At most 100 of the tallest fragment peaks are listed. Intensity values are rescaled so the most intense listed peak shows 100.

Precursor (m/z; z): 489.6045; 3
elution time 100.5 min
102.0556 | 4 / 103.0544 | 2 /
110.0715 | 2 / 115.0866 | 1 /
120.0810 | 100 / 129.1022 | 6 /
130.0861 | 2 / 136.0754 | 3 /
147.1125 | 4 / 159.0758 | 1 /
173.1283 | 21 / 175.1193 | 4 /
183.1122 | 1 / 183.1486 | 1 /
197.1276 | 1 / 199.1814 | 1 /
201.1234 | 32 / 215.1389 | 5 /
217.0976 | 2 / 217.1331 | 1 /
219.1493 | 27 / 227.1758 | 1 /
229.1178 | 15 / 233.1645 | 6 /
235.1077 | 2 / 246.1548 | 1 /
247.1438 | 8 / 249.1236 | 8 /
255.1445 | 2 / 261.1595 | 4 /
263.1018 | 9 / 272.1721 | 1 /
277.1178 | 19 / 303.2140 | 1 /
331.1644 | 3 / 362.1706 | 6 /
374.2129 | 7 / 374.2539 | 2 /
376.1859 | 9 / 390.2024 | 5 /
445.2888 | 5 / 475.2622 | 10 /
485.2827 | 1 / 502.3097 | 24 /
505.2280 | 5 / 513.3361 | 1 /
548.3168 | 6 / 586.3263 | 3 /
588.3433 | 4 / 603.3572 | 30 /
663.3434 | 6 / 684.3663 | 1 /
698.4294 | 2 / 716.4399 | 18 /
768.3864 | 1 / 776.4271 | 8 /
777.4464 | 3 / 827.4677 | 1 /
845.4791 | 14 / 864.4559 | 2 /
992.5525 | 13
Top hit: VFDIFELTGAARK
How sure: 0.99
Competing matches: nothing close
Modified residues: none
Molecular formula: C68H107N17O19
Theoretical neutral mass: 1465.7929 Da
Precursor mass error: -0.8 ppm
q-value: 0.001
Neutral mass: 1465.792 Da
Specificity: one end was not made by the enzyme
Identified fragments:
- 147.1125: y1
- 303.2140: y2
- 374.2539: y3
- 445.2888: y4
- 502.3097: y5
- 603.3572: y6
- 716.4399: y7
- 845.4791: y8
- 992.5525: y9
- 684.3663: y12^2
- 247.1438: b2
- 362.1706: b3
- 864.4559: b7
- 129.1022: y1-18
- 130.0861: y1-17
- 485.2827: y5-17
- 586.3263: y6-17
- 698.4294: y7-18
- 827.4677: y8-18
- 219.1493: a2
- 159.0758: int TG
- 197.1276: int LT-18
- 201.1234: int DI-28
- 215.1389: int LT
- 229.1178: int DI
- 233.1645: int IF-28
- 235.1077: int FD-28
- 249.1236: int FE-28
- 261.1595: int IF
- 263.1018: int FD
- 277.1178: int FE
- 376.1859: int FDI
- 390.2024: int IFE
- 505.2280: int DIFE
- 102.0556: E immonium
- 120.0810: F immonium

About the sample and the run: Species listed for the study: Homo sapiens and Mus musculus. Recorded for this sample: strain: Pan02 (pancreatic cancer cell line); material: exosomes from cell culture supernatant; extract: sequential ultracentrifugation, tryptic digest. The protease here was trypsin. Which fragmentation method? HCD.